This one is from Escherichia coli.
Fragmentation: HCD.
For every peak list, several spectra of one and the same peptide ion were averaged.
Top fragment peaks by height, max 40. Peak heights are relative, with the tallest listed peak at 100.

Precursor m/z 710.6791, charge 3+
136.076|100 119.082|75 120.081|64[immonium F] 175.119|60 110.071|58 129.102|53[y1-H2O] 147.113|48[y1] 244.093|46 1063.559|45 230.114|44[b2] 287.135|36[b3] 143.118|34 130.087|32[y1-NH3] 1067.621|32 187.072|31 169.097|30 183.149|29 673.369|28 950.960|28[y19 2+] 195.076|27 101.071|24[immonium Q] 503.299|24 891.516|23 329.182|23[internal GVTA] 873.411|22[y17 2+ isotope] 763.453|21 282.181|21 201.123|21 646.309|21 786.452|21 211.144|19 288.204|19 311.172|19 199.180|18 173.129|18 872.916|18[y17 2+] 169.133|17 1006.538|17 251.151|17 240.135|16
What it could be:
1. TQGVTAVIENTAGQGSNLGFK and a potassium ion in place of a proton (+37.956 Da), position not fixed by the fragments | 60%
2. something else | 40%